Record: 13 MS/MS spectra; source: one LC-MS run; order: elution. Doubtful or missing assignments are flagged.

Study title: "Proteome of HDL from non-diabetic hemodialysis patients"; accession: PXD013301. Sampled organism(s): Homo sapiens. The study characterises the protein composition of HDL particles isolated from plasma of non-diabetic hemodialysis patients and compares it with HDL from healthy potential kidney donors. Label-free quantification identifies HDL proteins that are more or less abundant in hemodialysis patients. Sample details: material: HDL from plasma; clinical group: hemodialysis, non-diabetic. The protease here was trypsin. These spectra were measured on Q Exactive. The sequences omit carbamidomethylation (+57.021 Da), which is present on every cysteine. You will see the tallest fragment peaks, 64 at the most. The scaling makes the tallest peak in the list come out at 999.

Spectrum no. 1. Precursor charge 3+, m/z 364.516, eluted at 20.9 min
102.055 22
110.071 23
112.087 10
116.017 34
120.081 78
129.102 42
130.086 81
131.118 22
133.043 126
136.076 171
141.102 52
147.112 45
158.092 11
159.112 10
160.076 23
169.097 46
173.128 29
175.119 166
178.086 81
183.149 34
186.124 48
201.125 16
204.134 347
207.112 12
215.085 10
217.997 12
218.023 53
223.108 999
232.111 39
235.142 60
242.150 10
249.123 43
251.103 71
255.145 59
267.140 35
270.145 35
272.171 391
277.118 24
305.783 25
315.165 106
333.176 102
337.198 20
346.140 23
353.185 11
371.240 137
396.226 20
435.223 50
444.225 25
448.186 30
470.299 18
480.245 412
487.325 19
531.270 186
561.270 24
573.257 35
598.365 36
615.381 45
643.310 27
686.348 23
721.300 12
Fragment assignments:
imm. R-NH3	112.087
imm. C(cam)	133.043
y1-NH3	158.092
y1	175.119
y3^2+	186.124
y2-NH3	255.145
y2	272.171
y3	371.240
b4	448.186
y4	531.270
b5	561.270
b6	721.300
Plausible peptides:
1. M[Oxidation]KDGLCVPR	0.99

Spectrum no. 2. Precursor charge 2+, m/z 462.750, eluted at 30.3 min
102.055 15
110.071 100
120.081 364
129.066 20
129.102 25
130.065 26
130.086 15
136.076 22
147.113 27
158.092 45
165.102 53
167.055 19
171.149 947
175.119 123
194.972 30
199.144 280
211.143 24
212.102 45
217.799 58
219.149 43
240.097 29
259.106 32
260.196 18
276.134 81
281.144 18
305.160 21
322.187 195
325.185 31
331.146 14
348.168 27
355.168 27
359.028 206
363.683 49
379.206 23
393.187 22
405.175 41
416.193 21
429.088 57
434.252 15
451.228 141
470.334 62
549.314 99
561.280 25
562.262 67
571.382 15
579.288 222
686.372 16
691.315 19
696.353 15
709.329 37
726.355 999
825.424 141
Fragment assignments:
imm. E	102.055
imm. F	120.081
y1-NH3	158.092
a2	171.149
y1	175.119
b2	199.144
FQ internal	276.134
y4-H2O^2+	281.144
y2-NH3	305.160
y2	322.187
y5-NH3^2+	355.168
y5^2+	363.683
FQE internal	405.175
y3	451.228
y4-H2O	561.280
y4-NH3	562.262
y4	579.288
y5-NH3	709.329
y5	726.355
y6	825.424
Plausible peptides:
1. VVFQEFR	0.99

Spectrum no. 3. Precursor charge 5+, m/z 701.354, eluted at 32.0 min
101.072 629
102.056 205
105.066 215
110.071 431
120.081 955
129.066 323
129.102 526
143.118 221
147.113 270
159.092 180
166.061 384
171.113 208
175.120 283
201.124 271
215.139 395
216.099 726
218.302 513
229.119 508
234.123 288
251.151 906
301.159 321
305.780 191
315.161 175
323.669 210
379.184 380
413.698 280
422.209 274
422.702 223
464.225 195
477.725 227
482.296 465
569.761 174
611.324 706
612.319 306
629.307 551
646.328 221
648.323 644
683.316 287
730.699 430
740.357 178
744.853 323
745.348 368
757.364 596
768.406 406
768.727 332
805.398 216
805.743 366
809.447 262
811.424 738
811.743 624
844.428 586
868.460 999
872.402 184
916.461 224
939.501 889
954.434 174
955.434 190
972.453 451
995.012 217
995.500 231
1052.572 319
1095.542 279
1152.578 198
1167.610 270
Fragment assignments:
imm. Q	101.072
imm. E	102.056
imm. H	110.071
imm. F	120.081
AG internal	129.066
y1	175.120
LS internal	201.124
QS internal	216.099
VE internal	229.119
b2	251.151
b6^2+	315.161
b7^2+	379.184
b8-H2O^2+	413.698
b8^2+	422.702
b5-H2O	464.225
b9-H2O^2+	477.725
y5	611.324
b6	629.307
b12-H2O^2+	648.323
y20^3+	730.699
b7	757.364
y21^3+	768.406
y22^3+	811.424
y23^3+	844.428
y8	868.460
y9	939.501
b9-H2O	954.434
b9-NH3	955.434
b9	972.453
y18^2+	995.012
y10	1052.572
y20^2+	1095.542
y11	1167.610
Plausible peptides:
1. IHSGSFQSQVELSNDQEKAHLDIAGSLEGHLR	0.90

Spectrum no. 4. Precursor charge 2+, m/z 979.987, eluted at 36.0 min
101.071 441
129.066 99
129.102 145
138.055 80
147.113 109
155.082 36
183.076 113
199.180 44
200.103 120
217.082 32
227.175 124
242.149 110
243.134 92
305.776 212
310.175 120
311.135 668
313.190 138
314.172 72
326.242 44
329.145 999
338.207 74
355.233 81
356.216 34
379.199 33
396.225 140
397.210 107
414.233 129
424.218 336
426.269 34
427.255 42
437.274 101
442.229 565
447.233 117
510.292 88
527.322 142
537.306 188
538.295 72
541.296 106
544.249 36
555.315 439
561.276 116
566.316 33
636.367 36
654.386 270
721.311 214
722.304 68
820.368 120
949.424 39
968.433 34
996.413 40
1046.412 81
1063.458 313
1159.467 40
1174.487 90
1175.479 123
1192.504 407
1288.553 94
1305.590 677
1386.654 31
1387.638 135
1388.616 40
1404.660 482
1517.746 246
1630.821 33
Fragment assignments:
imm. Q	101.071
y1-H2O	129.102
y1	147.113
b2-H2O	183.076
LL-CO internal	199.180
AQ internal	200.103
LL internal	227.175
QL internal	242.149
IE internal	243.134
y2	310.175
b3-H2O	311.135
AQL internal	313.190
LLV internal	326.242
b3	329.145
QLL internal	355.233
a4	414.233
b4-H2O	424.218
AQLL internal	426.269
b4	442.229
y3	447.233
a5	527.322
b5-H2O	537.306
b5-NH3	538.295
y4-NH3	544.249
b5	555.315
y4	561.276
b6-H2O	636.367
b6	654.386
y5	721.311
y6	820.368
y7	949.424
y8	1063.458
y9-H2O	1174.487
y9-NH3	1175.479
y9	1192.504
y10-NH3	1288.553
y10	1305.590
y11-H2O	1386.654
y11-NH3	1387.638
y11	1404.660
y12	1517.746
y13	1630.821
Plausible peptides:
1. EAQLLVIENEVCNHYK	0.99

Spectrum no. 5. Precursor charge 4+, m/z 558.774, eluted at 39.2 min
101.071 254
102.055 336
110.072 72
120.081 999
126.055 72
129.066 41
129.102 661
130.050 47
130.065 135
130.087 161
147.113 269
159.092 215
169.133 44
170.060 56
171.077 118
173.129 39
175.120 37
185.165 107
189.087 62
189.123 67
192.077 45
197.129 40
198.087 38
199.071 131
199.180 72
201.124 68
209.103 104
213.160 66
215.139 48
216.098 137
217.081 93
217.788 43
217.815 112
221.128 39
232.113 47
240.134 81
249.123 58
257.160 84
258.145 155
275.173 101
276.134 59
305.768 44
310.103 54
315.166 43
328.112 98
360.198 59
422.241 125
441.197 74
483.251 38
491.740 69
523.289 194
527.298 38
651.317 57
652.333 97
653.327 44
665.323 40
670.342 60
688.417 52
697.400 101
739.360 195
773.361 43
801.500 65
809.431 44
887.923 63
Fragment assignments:
a1	101.071
imm. E	102.055
imm. F	120.081
y1-H2O	129.102
y1-NH3	130.087
y1	147.113
imm. W	159.092
LS-CO internal	173.129
SE-CO internal	189.087
b2-H2O	198.087
b2-NH3	199.071
LS internal	201.124
b2	216.098
SE internal	217.081
TF-CO internal	221.128
TF internal	249.123
y2-H2O	257.160
y2-NH3	258.145
y2	275.173
FQ internal	276.134
b3-NH3	328.112
y3	422.241
b4-NH3	441.197
y4	523.289
y5	652.333
b11-NH3^2+	665.323
y6	739.360
Plausible peptides:
1. QSELSAKMREWFSETFQK	0.90

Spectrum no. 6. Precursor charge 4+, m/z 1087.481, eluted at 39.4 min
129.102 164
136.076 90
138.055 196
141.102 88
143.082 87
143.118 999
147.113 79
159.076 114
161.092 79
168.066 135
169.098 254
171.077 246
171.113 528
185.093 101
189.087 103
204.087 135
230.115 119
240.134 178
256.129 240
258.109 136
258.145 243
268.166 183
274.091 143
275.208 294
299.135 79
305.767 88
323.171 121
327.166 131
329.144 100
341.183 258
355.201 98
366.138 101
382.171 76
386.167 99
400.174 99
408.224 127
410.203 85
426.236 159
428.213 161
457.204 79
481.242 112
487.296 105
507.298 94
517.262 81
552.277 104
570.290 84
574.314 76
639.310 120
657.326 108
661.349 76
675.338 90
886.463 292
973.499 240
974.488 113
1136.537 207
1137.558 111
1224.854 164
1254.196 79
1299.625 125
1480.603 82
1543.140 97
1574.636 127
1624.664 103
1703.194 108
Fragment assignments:
y1-H2O	129.102
imm. Y	136.076
PA-CO internal	141.102
AA internal	143.082
a2	143.118
y1	147.113
SA internal	159.076
ST-CO internal	161.092
PA internal	169.098
ST-H2O internal	171.077
b2	171.113
SP internal	185.093
ST internal	189.087
SAA internal	230.115
b3-H2O	240.134
ASP internal	256.129
b3	258.145
PAV internal	268.166
y2	275.208
AASP internal	327.166
b4-H2O	341.183
PAVGT internal	426.236
b5-H2O	428.213
y4	487.296
b6	517.262
b7-H2O	570.290
y5	574.314
b8-H2O	657.326
y6	661.349
b8	675.338
y8	886.463
y9	973.499
y10	1136.537
y32^3+	1224.854
y11	1299.625
y24^2+	1480.603
y26^2+	1574.636
y29^2+	1703.194
Plausible peptides:
1. GISTSAASPAVGTVGMDM[Oxidation]DEDDDFSKWNFYYSPQSSPDKK	0.70
2. GISTSAASPAVGTVGM[Oxidation]DMDEDDDFSKWNFYYSPQSSPDKK	0.20
The site of the modification is ambiguous.

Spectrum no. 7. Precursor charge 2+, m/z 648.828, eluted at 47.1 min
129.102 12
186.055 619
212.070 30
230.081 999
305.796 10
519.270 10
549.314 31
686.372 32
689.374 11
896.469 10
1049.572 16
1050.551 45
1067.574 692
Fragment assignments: no ion series assigned
Plausible peptides: no peptide assigned

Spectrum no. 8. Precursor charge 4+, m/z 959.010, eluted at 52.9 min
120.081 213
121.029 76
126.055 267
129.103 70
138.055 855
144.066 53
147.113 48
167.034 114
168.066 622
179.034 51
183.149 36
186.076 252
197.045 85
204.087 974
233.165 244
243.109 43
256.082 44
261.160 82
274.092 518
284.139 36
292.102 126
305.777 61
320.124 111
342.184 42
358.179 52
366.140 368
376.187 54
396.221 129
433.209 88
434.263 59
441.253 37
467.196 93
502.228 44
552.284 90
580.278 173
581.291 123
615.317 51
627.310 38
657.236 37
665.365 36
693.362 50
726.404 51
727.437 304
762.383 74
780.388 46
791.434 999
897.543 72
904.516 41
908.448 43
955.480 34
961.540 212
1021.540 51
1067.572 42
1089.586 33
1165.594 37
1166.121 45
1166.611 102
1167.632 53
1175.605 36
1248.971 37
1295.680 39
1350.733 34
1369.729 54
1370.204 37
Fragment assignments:
imm. F	120.081
y1-H2O	129.103
y1	147.113
a2	233.165
b2	261.160
DGF internal	320.124
PML internal	342.184
b3-H2O	358.179
b3	376.187
y7^2+	396.221
b4	433.209
y4	434.263
PMLV internal	441.253
a5	552.284
b5	580.278
a6	665.365
b6	693.362
y7-CH4SO	727.437
b7-H2O	762.383
b7	780.388
y7	791.434
y9-CH4SO	897.543
y8	904.516
y9	961.540
b10	1021.540
Plausible peptides:
1. FIDGFISLGAPWGGSIKPMLVLASGDNQGIPIM[Oxidation]SSIK	0.90

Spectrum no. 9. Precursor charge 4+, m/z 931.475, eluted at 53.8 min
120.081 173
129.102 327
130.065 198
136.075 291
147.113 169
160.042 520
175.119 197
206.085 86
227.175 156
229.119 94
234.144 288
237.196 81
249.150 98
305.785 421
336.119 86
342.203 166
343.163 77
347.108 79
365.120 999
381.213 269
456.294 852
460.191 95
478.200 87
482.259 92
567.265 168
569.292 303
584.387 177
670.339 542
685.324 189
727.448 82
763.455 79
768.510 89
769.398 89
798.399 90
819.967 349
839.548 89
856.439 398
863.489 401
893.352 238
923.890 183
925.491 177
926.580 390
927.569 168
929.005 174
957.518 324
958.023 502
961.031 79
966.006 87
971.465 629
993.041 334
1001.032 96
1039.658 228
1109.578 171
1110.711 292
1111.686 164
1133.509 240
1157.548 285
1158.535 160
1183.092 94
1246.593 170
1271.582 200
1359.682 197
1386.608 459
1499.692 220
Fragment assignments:
imm. Y	136.075
y1	175.119
GYD internal	336.119
IDL internal	342.203
b7^2+	343.163
y4	456.294
b11^2+	567.265
y5	584.387
b7	685.324
y7	768.510
b8	798.399
y17^2+	819.967
y8	839.548
y18^2+	863.489
y9	926.580
y19^2+	929.005
y20^2+	957.518
y20^2+ isotope	958.023
y21-CH4SO^2+	961.031
y21^2+	993.041
y10	1039.658
y11	1110.711
b11	1133.509
b12	1246.593
b13	1359.682
Plausible peptides:
1. GRDGAIDLGYDLLM[Oxidation]TMAGMSGGPM[Oxidation]GLAISAALKPALR	0.50
2. GRDGAIDLGYDLLMTM[Oxidation]AGMSGGPM[Oxidation]GLAISAALKPALR	0.50
The site of the modification is ambiguous.

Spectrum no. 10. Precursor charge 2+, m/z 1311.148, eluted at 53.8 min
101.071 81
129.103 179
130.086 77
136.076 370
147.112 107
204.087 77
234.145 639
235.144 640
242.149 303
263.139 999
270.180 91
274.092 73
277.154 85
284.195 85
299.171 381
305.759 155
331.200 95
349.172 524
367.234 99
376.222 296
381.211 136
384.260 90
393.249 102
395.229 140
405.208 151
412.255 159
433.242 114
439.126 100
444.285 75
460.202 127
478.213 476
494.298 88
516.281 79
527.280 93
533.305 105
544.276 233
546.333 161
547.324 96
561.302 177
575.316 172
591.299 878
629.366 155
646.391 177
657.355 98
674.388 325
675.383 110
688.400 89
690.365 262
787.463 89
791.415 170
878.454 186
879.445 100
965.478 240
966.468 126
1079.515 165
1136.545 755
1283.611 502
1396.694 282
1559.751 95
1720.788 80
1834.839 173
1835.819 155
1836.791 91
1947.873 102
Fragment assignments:
imm. Q	101.071
y1-H2O	129.103
y1-NH3	130.086
imm. Y	136.076
y1	147.112
y2	234.145
a2	235.144
LQ internal	242.149
b2	263.139
YL internal	277.154
GLI internal	284.195
LQG internal	299.171
y3	349.172
b3	376.222
LQGL internal	412.255
DCY internal	439.126
y4-H2O	460.202
y4	478.213
a5	533.305
b5-NH3	544.276
b5	561.302
y5	591.299
a6	646.391
b6-NH3	657.355
b6	674.388
y6	690.365
b7	787.463
y7	791.415
y8	878.454
y9	965.478
y10	1079.515
y11	1136.545
y12	1283.611
y13	1396.694
y14	1559.751
Plausible peptides:
1. VYLQGLIDCYLFGNSSTVLEDSK	0.98

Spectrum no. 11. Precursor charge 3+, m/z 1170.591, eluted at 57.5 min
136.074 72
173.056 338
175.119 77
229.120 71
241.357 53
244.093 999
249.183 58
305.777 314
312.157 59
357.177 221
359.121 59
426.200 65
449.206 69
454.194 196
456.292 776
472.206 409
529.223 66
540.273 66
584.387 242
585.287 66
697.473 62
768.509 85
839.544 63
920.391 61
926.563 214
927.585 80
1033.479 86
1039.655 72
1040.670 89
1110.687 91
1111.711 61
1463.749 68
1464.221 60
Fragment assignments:
imm. Y	136.074
b2	173.056
y1	175.119
ID internal	229.120
b3	244.093
b4	357.177
DLGY internal	449.206
b5-H2O	454.194
y4	456.292
b5	472.206
y5	584.387
b6	585.287
y6	697.473
y7	768.509
y8	839.544
b9	920.391
y9	926.563
b10	1033.479
y10	1039.655
y11	1110.687
Plausible peptides:
1. DGAIDLGYDLLM[Oxidation]TMAGMSGGPM[Oxidation]GLAISAALKPALR	0.15
2. DGAIDLGYDLLMTMAGM[Oxidation]SGGPM[Oxidation]GLAISAALKPALR	0.15
3. DGAIDLGYDLLMTM[Oxidation]AGMSGGPM[Oxidation]GLAISAALKPALR	0.15
4. DGAIDLGYDLLM[Oxidation]TMAGM[Oxidation]SGGPMGLAISAALKPALR	0.15
The site of the modification is ambiguous.

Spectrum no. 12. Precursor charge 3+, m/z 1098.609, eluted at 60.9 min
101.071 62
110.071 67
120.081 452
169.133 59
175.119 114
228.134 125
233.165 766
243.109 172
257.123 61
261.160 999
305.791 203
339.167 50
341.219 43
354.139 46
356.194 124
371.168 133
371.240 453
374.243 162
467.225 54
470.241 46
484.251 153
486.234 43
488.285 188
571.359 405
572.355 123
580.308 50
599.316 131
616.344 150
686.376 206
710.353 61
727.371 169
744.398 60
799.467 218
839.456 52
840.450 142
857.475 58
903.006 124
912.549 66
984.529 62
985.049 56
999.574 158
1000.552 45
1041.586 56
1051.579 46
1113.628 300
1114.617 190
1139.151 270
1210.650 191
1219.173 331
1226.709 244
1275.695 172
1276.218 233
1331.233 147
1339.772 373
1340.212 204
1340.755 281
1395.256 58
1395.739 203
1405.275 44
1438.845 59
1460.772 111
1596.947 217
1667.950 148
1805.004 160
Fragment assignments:
imm. Q	101.071
imm. H	110.071
imm. F	120.081
y1	175.119
LN internal	228.134
a2	233.165
NQ internal	243.109
QQ internal	257.123
b2	261.160
LLN internal	341.219
LNQ internal	356.194
NQQ internal	371.168
y3	371.240
b3	374.243
ICPV internal	470.241
LNQQ internal	484.251
b4	488.285
y5	571.359
b5-NH3	599.316
b5	616.344
y6	686.376
b6-NH3	727.371
b6	744.398
y7	799.467
b7-NH3	840.450
b7	857.475
y17^2+	903.006
y8	912.549
y9	999.574
y10	1113.628
y21^2+	1139.151
y22-NH3^2+	1210.650
y22^2+	1219.173
y11	1226.709
y23^2+	1275.695
y24-NH3^2+	1331.233
y12	1339.772
y25-NH3^2+	1395.256
y13	1438.845
y26^2+	1460.772
y15	1596.947
y16	1667.950
y17	1805.004
Plausible peptides:
1. FLLNQQICPVLYHAGTVLLNSLLDTVPVR	0.99

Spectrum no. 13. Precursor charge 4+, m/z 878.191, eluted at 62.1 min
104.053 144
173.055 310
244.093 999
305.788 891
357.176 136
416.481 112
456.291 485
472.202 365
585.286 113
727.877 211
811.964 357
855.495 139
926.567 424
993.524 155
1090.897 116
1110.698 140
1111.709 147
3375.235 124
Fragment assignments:
imm. M	104.053
b2	173.055
b3	244.093
b4	357.176
y4	456.291
b5	472.202
b6	585.286
y17^2+	811.964
y18^2+	855.495
y9	926.567
y11	1110.698
y11 isotope	1111.709
Plausible peptides:
1. DGAIDLGYDLLM[Oxidation]TM[Oxidation]AGMSGGPMGLAISAALKPALR	0.45
2. DGAIDLGYDLLMTM[Oxidation]AGM[Oxidation]SGGPMGLAISAALKPALR	0.25
3. DGAIDLGYDLLM[Oxidation]TMAGM[Oxidation]SGGPMGLAISAALKPALR	0.20
The site of the modification is ambiguous.